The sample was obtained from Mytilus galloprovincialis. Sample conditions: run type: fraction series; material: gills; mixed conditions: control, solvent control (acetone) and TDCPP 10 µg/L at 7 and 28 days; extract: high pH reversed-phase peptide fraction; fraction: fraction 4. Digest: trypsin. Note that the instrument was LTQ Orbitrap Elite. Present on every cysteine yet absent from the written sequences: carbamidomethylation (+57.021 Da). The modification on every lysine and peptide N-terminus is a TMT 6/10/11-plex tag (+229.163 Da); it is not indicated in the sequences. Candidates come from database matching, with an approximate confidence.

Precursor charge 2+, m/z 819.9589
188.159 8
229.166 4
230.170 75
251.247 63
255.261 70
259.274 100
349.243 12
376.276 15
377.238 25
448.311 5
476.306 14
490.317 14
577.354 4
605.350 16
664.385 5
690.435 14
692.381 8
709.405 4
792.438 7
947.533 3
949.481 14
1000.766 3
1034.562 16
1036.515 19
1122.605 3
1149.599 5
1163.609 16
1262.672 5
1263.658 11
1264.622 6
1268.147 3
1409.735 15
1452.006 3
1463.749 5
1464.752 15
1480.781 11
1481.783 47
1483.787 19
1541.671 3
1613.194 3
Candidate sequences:
* FVESQESLNK (prob. 0.99)
Molecular formula: C67[13C]8H121N15[15N]2O23 | Monoisotopic mass: 1637.9030 Da | Precursor mass error: +0.1 ppm | Explained intensity: 41% | Bonds covered: 8 of 9 | Species: Mytilus galloprovincialis
Labelled peaks: 376.276 y1, 490.317 y2, 690.435 y4, 947.533 y6, 1034.562 y7, 1163.609 y8, 1262.672 y9, 377.238 b1, 476.306 b2, 605.350 b3, 692.381 b4, 949.481 b6, 1036.515 b7, 1149.599 b8, 349.243 a1, 448.311 a2, 577.354 a3, 664.385 a4, 230.170 tag ion